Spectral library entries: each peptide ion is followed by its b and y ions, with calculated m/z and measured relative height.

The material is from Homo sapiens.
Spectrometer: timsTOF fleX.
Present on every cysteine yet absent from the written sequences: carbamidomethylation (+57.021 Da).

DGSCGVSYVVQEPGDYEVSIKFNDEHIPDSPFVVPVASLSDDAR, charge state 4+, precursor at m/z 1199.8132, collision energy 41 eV
```text
• (477.140, 500) <b(5)>
• (515.762, 999) <y(10) 2+>
• (576.208, 463) <b(6)>
• (763.358, 122) <y(7)>
• (826.304, 341) <b(8)>
• (886.447, 524) <y(17) 2+>
• (925.372, 682) <b(9)>
• (1024.440, 609) <b(10)>
• (1030.516, 390) <y(10)>
• (1152.499, 122) <b(11)>
• (1281.542, 122) <b(12)>
```

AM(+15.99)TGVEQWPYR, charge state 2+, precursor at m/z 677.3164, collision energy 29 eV
```text
• (435.235, 500) <y(3)>
• (605.260, 209) <b(6)>
• (621.314, 999) <y(4)>
• (733.319, 164) <b(7)>
• (749.373, 463) <y(5)>
• (878.416, 636) <y(6)>
• (919.398, 454) <b(8)>
• (977.484, 400) <y(7)>
• (1034.505, 527) <y(8)>
• (1135.553, 372) <y(9)>
• (1179.514, 191) <b(10)>
```

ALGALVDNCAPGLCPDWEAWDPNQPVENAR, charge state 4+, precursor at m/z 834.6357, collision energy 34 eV
```text
• (242.150, 382) <b(3)>
• (343.185, 348) <y(6) 2+>
• (360.199, 718) <y(3)>
• (489.242, 135) <y(4)>
• (512.762, 640) <y(9) 2+>
• (525.340, 404) <b(6)>
• (570.276, 943) <y(10) 2+>
• (588.310, 786) <y(5)>
• (640.366, 550) <b(7)>
• (663.315, 887) <y(11) 2+>
• (685.363, 999) <y(6)>
• (754.409, 483) <b(8)>
• (763.355, 741) <y(13) 2+>
• (813.421, 314) <y(7)>
• (856.395, 640) <y(14) 2+>
• (914.440, 213) <b(9)>
• (927.464, 415) <y(8)>
• (962.435, 483) <y(16) 2+>
• (985.477, 573) <b(10)>
• (1024.517, 561) <y(9)>
• (1042.450, 415) <y(17) 2+>
• (1139.544, 314) <y(10)>
• (1139.551, 483) <b(12)>
• (1176.029, 718) <y(20) 2+>
• (1252.635, 224) <b(13)>
• (1412.666, 101) <b(14)>
```

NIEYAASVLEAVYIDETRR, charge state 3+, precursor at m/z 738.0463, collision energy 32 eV
```text
• (357.177, 666) <b(3)>
• (520.240, 701) <b(4)>
• (561.310, 701) <y(4)>
• (662.314, 571) <b(6)>
• (682.862, 975) <y(11) 2+>
• (732.396, 999) <y(12) 2+>
• (789.421, 488) <y(6)>
• (811.431, 904) <y(14) 2+>
• (846.949, 987) <y(15) 2+>
• (928.481, 547) <y(16) 2+>
• (993.002, 773) <y(17) 2+>
• (1049.544, 642) <y(18) 2+>
```

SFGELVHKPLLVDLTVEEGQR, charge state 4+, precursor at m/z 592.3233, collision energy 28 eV
```text
• (359.180, 409) <y(6) 2+>
• (360.199, 228) <y(3)>
• (421.172, 193) <b(4)>
• (489.242, 619) <y(4)>
• (554.811, 450) <b(10) 2+>
• (611.353, 695) <b(11) 2+>
• (618.284, 800) <y(5)>
• (660.887, 345) <b(12) 2+>
• (717.353, 53) <y(6)>
• (718.401, 999) <b(13) 2+>
• (734.904, 187) <y(13) 2+>
• (774.943, 350) <b(14) 2+>
• (818.400, 164) <y(7)>
• (825.467, 269) <b(15) 2+>
• (939.522, 362) <b(17) 2+>
• (995.531, 210) <b(9)>
• (1046.511, 275) <y(9)>
• (1096.583, 339) <b(20) 2+>
• (1221.699, 140) <b(11)>
```

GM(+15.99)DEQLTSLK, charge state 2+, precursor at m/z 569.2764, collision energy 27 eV
```text
• (347.229, 999) <y(3)>
• (561.361, 734) <y(5)>
• (689.419, 771) <y(6)>
• (690.276, 569) <b(6)>
• (818.462, 480) <y(7)>
• (933.489, 557) <y(8)>
```

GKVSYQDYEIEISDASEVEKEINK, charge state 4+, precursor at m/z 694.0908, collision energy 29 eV
```text
• (261.156, 243) <y(2)>
• (471.222, 407) <b(8) 2+>
• (494.769, 287) <y(8) 2+>
• (535.287, 252) <b(5)>
• (535.743, 411) <b(9) 2+>
• (538.285, 305) <y(9) 2+>
• (573.804, 159) <y(10) 2+>
• (592.285, 327) <b(10) 2+>
• (631.317, 393) <y(11) 2+>
• (631.377, 239) <y(5)>
• (656.806, 597) <b(11) 2+>
• (663.346, 186) <b(6)>
• (674.833, 999) <y(12) 2+>
• (713.348, 217) <b(12) 2+>
• (731.375, 345) <y(13) 2+>
• (756.865, 217) <b(13) 2+>
• (760.420, 102) <y(6)>
• (778.373, 172) <b(7)>
• (795.896, 663) <y(14) 2+>
• (814.378, 53) <b(14) 2+>
• (849.896, 305) <b(15) 2+>
• (852.439, 667) <y(15) 2+>
• (859.488, 234) <y(7)>
• (916.960, 420) <y(16) 2+>
• (941.436, 327) <b(8)>
• (988.531, 292) <y(8)>
• (998.492, 300) <y(17) 2+>
• (1056.005, 265) <y(18) 2+>
• (1070.479, 464) <b(9)>
• (1075.563, 217) <y(9)>
• (1183.563, 310) <b(10)>
• (1261.627, 44) <y(11)>
• (1294.616, 221) <y(22) 2+>
• (1312.606, 190) <b(11)>
• (1348.659, 164) <y(12)>
```